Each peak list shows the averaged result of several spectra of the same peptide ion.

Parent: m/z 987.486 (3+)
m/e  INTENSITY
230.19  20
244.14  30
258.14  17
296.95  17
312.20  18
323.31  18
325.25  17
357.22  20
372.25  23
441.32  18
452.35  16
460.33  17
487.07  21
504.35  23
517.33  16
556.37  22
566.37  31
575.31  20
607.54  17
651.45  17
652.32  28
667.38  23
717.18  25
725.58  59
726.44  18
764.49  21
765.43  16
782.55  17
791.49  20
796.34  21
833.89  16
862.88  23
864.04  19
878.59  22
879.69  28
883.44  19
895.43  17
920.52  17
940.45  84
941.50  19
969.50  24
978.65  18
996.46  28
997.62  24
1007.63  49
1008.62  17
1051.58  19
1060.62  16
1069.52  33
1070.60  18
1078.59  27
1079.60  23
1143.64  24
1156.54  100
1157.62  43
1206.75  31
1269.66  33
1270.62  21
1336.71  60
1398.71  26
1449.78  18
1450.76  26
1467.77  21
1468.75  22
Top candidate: SLSLHLLNEAQNELEL(+6)SEGSDDNEGIK
Estimated confidence: fairly high
Competing matches: none close
PTMs: a heavy SILAC label on L16; Explained intensity: 30%; Bond coverage: 11 of 26; Protein: Biopolymer transport protein ExbB (exbB, P0ABU7); Protein positions: 82-108; Protein's organism: Escherichia coli; Stretches of unproven order: S1-S3, L4-L6, N12-E13, L16-D21, D22-K27
Fragment annotation: 1269.66: y12, 1398.71: y13, 1336.71: y24++, 651.45: b6, 764.49: b7, 878.59: b8, 1007.63: b9, 504.35: b9++, 1078.59: b10, 1206.75: b11, 1449.78: b13, 725.58: b13++, 1143.64: b21++, 1060.62: b10-H2O, 1008.62: b9 M+1, 1079.60: b10 M+1, 1270.62: y12 M+1

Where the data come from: This one is from Escherichia coli. The technique used to fragment the peptides was HCD. MS2 resolution: low (0.5 m/z tolerance).